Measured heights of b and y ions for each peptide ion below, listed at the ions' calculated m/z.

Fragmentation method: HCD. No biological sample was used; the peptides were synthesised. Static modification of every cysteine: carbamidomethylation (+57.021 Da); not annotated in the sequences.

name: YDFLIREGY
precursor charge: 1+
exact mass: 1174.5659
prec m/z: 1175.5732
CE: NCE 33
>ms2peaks
m/z 279.098: 6 <b2>
m/z 426.166: 27 <b3>
m/z 524.246: 4 <y4>
m/z 539.250: 15 <b4>
m/z 637.330: 4 <y5>
m/z 652.334: 5 <b5>
m/z 808.435: 8 <b6>
m/z 897.483: 100 <y7>
m/z 937.478: 5 <b7>
m/z 994.499: 4 <b8>
m/z 1012.510: 26 <y8>
END

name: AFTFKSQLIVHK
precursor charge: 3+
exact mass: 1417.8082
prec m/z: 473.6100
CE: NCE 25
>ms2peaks
m/z 147.113: 3 <y1>
m/z 192.124: 3 <y3(2+)>
m/z 219.113: 15 <b2>
m/z 284.172: 4 <y2>
m/z 320.160: 1 <b3>
m/z 383.240: 5 <y3>
m/z 476.801: 10 <y8(2+)>
m/z 496.324: 5 <y4>
m/z 550.335: 14 <y9(2+)>
m/z 600.859: 100 <y10(2+)>
m/z 609.408: 3 <y5>
m/z 636.859: 1 <b11(2+)>
m/z 674.393: 10 <y11(2+)>
m/z 824.499: 7 <y7>
m/z 952.594: 3 <y8>
END

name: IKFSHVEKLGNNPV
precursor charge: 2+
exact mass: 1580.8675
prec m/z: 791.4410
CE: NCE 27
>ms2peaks
m/z 215.139: 100 <y2>
m/z 242.186: 9 <b2>
m/z 613.346: 18 <b5>
m/z 670.852: 27 <y12(2+)>
m/z 684.375: 55 <b12(2+)>
m/z 712.414: 18 <b6>
m/z 732.902: 27 <b13(2+)>
m/z 734.899: 18 <y13(2+)>
m/z 841.457: 18 <b7>
m/z 870.468: 27 <y8>
m/z 969.552: 36 <b8>
m/z 1082.636: 9 <b9>
m/z 1106.595: 18 <y10>
m/z 1193.627: 9 <y11>
m/z 1340.696: 9 <y12>
m/z 1367.743: 18 <b12>
END

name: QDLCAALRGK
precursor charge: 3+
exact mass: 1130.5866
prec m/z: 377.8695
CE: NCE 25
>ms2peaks
m/z 147.113: 3 <y1>
m/z 204.134: 3 <y2>
m/z 237.163: 7 <y4(2+)>
m/z 244.093: 3 <b2>
m/z 272.682: 25 <y5(2+)>
m/z 308.200: 56 <y6(2+)>
m/z 357.177: 6 <b3>
m/z 360.235: 10 <y3>
m/z 388.216: 100 <y7(2+)>
m/z 444.758: 30 <y8(2+)>
m/z 473.319: 41 <y4>
m/z 493.248: 10 <b9(2+)>
m/z 502.271: 16 <y9(2+)>
m/z 517.208: 2 <b4>
m/z 544.357: 47 <y5>
m/z 615.394: 33 <y6>
m/z 775.424: 9 <y7>
END

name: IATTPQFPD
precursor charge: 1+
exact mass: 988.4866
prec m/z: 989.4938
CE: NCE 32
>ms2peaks
m/z 185.128: 13 <b2>
m/z 231.098: 44 <y2>
m/z 286.176: 7 <b3>
m/z 378.166: 100 <y3>
m/z 387.224: 10 <b4>
m/z 603.277: 91 <y5>
m/z 612.335: 3 <b6>
m/z 704.325: 6 <y6>
m/z 759.404: 11 <b7>
END

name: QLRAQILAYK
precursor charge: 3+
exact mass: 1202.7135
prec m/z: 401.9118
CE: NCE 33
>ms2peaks
m/z 147.113: 100 <y1>
m/z 310.176: 57 <y2>
m/z 381.213: 55 <y3>
m/z 469.288: 50 <b4>
m/z 494.297: 34 <y4>
m/z 597.347: 21 <b5>
m/z 607.381: 9 <y5>
m/z 710.431: 7 <b6>
m/z 806.477: 16 <y7>
END

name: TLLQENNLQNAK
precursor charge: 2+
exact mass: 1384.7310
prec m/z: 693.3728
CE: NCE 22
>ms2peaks
m/z 147.113: 10 <y1>
m/z 215.139: 65 <b2>
m/z 218.150: 12 <y2>
m/z 328.223: 27 <b3>
m/z 332.193: 26 <y3>
m/z 456.282: 13 <b4>
m/z 460.251: 18 <y4>
m/z 529.765: 23 <y9(2+)>
m/z 573.336: 9 <y5>
m/z 585.324: 10 <b5>
m/z 586.307: 100 <y10(2+)>
m/z 642.849: 4 <y11(2+)>
m/z 687.378: 9 <y6>
m/z 699.367: 2 <b6>
m/z 801.421: 19 <y7>
m/z 813.410: 2 <b7>
m/z 926.494: 4 <b8>
m/z 930.464: 29 <y8>
m/z 1054.553: 4 <b9>
m/z 1058.522: 25 <y9>
m/z 1168.596: 2 <b10>
m/z 1171.607: 16 <y10>
m/z 1239.633: 3 <b11>
END

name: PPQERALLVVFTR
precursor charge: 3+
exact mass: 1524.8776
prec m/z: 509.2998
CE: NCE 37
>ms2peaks
m/z 175.119: 21 <y1>
m/z 195.113: 2 <b2>
m/z 276.167: 2 <y2>
m/z 396.722: 1 <b7(2+)>
m/z 423.235: 11 <y3>
m/z 453.264: 3 <b8(2+)>
m/z 502.798: 4 <b9(2+)>
m/z 522.303: 14 <y4>
m/z 537.843: 4 <y9(2+)>
m/z 552.332: 1 <b10(2+)>
m/z 602.364: 5 <y10(2+)>
m/z 621.372: 11 <y5>
m/z 666.393: 15 <y11(2+)>
m/z 679.352: 1 <b6>
m/z 714.920: 100 <y12(2+)>
m/z 734.456: 5 <y6>
m/z 847.540: 3 <y7>
m/z 905.520: 1 <b8>
m/z 918.577: 5 <y8>
END